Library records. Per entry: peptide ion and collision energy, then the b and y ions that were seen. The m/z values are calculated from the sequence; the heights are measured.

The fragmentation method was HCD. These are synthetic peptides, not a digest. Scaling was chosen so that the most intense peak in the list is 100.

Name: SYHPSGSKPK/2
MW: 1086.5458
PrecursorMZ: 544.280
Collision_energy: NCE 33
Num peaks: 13
147.11 6 y1
244.17 26 y2
251.10 1 b2
350.70 7 y7(2+)
372.26 3 y3
388.16 56 b3
419.23 30 y8(2+)
516.31 3 y5
603.35 10 y6
700.40 100 y7
716.30 2 b7
837.46 6 y8
844.39 8 b8

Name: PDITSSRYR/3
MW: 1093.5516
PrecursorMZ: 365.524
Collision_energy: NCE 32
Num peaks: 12
175.12 56 y1
213.09 18 b2
291.16 3 y4(2+)
334.68 9 y5(2+)
338.18 10 y2
385.20 39 y6(2+)
427.22 4 b4
441.74 82 y7(2+)
499.26 100 y8(2+)
581.32 3 y4
668.35 12 y5
769.40 16 y6

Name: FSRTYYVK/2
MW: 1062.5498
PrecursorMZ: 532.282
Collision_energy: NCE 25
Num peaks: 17
147.11 86 y1
235.11 2 b2
246.18 27 y2
391.21 2 b3
409.24 6 y3
409.70 17 b6(2+)
415.23 1 y6(2+)
458.75 3 y7(2+)
459.23 5 b7(2+)
492.26 4 b4
572.31 2 y4
655.32 13 b5
673.36 3 y5
818.38 68 b6
829.46 1 y6
916.49 2 y7
917.45 100 b7

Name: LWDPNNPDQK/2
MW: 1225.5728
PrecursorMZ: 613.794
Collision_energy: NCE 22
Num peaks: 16
147.11 3 y1
275.17 12 y2
300.17 65 b2
406.70 5 y7(2+)
415.20 54 b3
464.21 11 y8(2+)
487.25 15 y4
557.25 14 y9(2+)
601.29 3 y5
715.34 3 y6
740.34 9 b6
812.39 81 y7
927.42 100 y8
952.42 9 b8
1080.47 2 b9
1113.50 4 y9

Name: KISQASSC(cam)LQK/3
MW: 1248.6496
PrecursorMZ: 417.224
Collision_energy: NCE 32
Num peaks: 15
147.11 65 y1
242.19 18 b2
264.66 8 b5(2+)
274.65 10 y4(2+)
275.17 35 y2
329.22 20 b3
388.26 38 y3
457.28 60 b4
528.31 28 b5
548.29 63 y4
561.28 10 y10(2+)
635.32 100 y5
702.38 30 b7
722.35 75 y6
793.39 15 y7

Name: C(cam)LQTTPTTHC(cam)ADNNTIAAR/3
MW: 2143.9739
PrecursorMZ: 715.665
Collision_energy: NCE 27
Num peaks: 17
175.12 3 y1
246.16 4 y2
274.12 45 b2
402.18 27 b3
503.23 5 b4
621.79 14 y11(2+)
672.31 9 y12(2+)
722.83 3 y13(2+)
759.41 5 y7
771.36 100 y14(2+)
821.88 42 y15(2+)
872.41 70 y16(2+)
874.44 10 y8
936.44 75 y17(2+)
945.47 13 y9
992.98 4 y18(2+)
1105.51 15 y10

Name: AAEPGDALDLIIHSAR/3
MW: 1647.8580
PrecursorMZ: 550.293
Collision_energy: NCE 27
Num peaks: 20
143.08 23 b2
235.63 1 y4(2+)
272.12 8 b3
292.17 1 y5(2+)
333.19 4 y3
348.71 2 y6(2+)
405.25 3 y7(2+)
462.77 8 y8(2+)
470.25 9 y4
519.31 9 y9(2+)
554.83 9 y10(2+)
583.33 10 y5
612.34 4 y11(2+)
640.85 13 y12(2+)
689.38 100 y13(2+)
696.42 5 y6
753.90 3 y14(2+)
809.50 4 y7
924.53 7 y8
1037.61 3 y9

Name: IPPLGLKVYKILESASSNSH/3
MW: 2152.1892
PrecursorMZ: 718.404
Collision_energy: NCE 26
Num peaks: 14
156.08 16 y1
211.14 32 b2
531.22 8 y5
555.36 12 b10(2+)
602.25 8 y6
611.90 16 b11(2+)
668.44 8 b12(2+)
689.28 16 y7
732.96 8 b13(2+)
818.33 16 y8
866.97 4 y16(2+)
931.41 12 y9
972.03 100 y18(2+)
1020.56 4 y19(2+)

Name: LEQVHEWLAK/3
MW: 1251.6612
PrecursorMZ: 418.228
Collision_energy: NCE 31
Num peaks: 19
147.11 95 y1
218.15 100 y2
243.13 29 b2
304.16 2 b5(2+)
331.23 26 y3
371.19 9 b3
392.21 74 y6(2+)
441.75 22 y7(2+)
461.72 2 b7(2+)
505.77 6 y8(2+)
517.31 50 y4
553.79 2 b9(2+)
570.30 26 y9(2+)
607.32 2 b5
646.36 49 y5
736.36 12 b6
783.41 69 y6
882.48 27 y7
922.44 16 b7

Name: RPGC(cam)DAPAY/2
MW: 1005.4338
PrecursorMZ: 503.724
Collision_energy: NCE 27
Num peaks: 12
182.08 46 y1
253.12 2 y2
254.16 2 b2
293.62 1 b5(2+)
329.14 13 b6(2+)
350.17 39 y3
377.67 41 b7(2+)
413.19 16 b8(2+)
421.21 1 y4
586.24 13 b5
657.28 100 b6
825.37 85 b8

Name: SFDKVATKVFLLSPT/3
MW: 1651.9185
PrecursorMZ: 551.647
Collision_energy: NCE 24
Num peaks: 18
120.07 1 y1
217.12 100 y2
235.11 6 b2
304.15 17 y3
350.13 3 b3
478.23 2 b4
488.78 4 b9(2+)
530.32 2 y5
562.31 3 b10(2+)
577.30 6 b5
618.85 7 b11(2+)
648.34 9 b6
675.40 13 b12(2+)
709.92 24 y13(2+)
718.91 35 b13(2+)
749.38 7 b7
877.48 2 b8
976.55 1 b9

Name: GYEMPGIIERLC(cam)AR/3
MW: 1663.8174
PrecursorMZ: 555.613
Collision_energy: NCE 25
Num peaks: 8
221.09 24 b2
350.13 21 b3
459.25 2 y7(2+)
481.18 2 b4
544.31 4 y9(2+)
592.83 100 y10(2+)
658.35 38 y11(2+)
722.87 60 y12(2+)